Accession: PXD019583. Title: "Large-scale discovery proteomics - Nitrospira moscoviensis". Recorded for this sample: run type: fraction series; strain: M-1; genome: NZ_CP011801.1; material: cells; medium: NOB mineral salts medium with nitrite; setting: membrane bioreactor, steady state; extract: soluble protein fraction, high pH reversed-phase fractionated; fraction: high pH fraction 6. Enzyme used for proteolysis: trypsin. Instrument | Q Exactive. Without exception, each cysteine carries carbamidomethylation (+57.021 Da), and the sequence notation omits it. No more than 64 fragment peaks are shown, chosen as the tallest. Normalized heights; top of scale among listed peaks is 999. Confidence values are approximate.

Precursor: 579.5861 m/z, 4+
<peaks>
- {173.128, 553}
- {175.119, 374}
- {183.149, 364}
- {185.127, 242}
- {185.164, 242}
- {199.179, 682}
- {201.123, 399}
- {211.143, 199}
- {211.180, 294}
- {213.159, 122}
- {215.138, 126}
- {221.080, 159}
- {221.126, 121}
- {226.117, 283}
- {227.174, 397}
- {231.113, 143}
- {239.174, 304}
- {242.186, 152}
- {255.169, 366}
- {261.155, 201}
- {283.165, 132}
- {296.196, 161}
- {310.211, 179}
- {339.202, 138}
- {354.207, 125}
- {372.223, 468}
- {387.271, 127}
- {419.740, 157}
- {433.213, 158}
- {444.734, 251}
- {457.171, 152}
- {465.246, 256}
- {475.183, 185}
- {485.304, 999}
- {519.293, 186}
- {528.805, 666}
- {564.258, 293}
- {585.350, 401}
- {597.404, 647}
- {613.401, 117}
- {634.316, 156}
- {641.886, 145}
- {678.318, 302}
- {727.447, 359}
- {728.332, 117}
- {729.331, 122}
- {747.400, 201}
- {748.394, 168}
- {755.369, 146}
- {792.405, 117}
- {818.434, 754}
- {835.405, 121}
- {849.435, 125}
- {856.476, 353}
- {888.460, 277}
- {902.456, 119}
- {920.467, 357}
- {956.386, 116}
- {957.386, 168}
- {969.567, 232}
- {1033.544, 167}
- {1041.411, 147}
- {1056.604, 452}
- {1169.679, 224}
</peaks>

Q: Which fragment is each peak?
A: 485.30 is y5, 613.40 is y6, 727.45 is y7, 856.48 is y8, 969.57 is y9, 1056.60 is y10, 528.81 is y10^2, 1169.68 is y11, 585.35 is y11^2, 641.89 is y12^2, 519.29 is y19^4, 242.19 is b2, 748.39 is b6, 849.44 is b7, 920.47 is b8, 1033.54 is b9, 419.74 is y8-H2O^2, 372.22 is b3-NH3, 902.46 is b8-H2O, 226.12 is PGA internal, 339.20 is PGAL internal

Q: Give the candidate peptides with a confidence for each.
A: IKFTEETALILSLENKPGALK (99%)